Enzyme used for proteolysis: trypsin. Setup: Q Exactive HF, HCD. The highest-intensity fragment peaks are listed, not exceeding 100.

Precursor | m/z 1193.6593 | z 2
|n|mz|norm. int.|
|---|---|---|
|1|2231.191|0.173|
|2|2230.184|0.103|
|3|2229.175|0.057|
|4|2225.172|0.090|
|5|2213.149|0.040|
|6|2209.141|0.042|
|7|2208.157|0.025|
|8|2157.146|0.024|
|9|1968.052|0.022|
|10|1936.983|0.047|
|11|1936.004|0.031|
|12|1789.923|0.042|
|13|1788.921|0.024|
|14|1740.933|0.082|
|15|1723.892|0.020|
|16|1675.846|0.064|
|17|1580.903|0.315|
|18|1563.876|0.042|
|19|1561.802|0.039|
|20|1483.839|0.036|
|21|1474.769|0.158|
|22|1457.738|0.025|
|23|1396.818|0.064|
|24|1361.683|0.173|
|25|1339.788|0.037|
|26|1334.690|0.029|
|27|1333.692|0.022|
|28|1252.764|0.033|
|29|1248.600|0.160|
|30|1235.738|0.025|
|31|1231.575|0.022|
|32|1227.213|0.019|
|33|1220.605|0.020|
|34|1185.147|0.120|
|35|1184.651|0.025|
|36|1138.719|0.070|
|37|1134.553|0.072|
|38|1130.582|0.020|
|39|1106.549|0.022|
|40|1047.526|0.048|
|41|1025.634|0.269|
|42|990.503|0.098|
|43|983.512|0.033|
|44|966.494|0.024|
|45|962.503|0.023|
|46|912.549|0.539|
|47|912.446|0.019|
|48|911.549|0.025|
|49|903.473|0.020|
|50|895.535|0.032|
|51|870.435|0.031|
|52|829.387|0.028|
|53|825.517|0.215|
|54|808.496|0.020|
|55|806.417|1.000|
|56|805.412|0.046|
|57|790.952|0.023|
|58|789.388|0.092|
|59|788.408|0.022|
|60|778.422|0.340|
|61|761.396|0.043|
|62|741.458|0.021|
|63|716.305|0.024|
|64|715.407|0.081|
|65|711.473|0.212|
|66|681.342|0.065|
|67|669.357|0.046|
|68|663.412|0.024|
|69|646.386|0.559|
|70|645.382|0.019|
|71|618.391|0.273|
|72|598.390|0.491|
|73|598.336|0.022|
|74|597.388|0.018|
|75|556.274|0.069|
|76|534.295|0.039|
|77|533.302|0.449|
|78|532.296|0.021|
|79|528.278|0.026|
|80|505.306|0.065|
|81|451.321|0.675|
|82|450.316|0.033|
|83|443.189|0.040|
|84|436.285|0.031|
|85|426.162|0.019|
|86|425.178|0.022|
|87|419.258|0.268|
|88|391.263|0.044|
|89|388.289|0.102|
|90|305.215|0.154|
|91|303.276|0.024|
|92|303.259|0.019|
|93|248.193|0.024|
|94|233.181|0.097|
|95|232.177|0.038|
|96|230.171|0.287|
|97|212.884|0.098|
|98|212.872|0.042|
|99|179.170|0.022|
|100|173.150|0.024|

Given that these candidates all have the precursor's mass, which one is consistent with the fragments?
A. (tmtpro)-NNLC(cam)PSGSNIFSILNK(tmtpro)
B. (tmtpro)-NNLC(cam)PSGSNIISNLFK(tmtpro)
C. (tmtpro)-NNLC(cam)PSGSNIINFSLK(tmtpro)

The answer is B.

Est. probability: 0.99
Explained peaks: whole tag at 305.215, a1+ at 391.263, b1+ at 419.258, int. PSGSN at 443.189, y1+ at 451.321, a2+ at 505.306, b2+ at 533.302, int. PSGSNI at 556.274, y2+ at 598.390, a3+ at 618.391, b3+ at 646.386, y3+ at 711.473, a4+ at 778.422, b4-H2O+ at 788.408, b4-NH3+ at 789.388, y12++ at 790.952, b4+ at 806.417, y4-NH3+ at 808.496, y4+ at 825.517, b5+ at 903.473, y5+ at 912.549, a6+ at 962.503, b6+ at 990.503, y6+ at 1025.634, b7+ at 1047.526, b8+ at 1134.553, y7+ at 1138.719, parent-H2O++ at 1184.651, parent-NH3++ at 1185.147, a9+ at 1220.605, b9-NH3+ at 1231.575, y8-NH3+ at 1235.738, b9+ at 1248.600, y8+ at 1252.764, a10+ at 1333.692, a10+ isotope at 1334.690, y9+ at 1339.788, b10+ at 1361.683, y10+ at 1396.818, b11-NH3+ at 1457.738, b11+ at 1474.769, y11+ at 1483.839, b12+ at 1561.802, y12-NH3+ at 1563.876, y12+ at 1580.903, b13+ at 1675.846, y13-NH3+ at 1723.892, y13+ at 1740.933, b14+ at 1788.921, b14+ isotope at 1789.923, b15+ at 1936.004, y15+ at 1968.052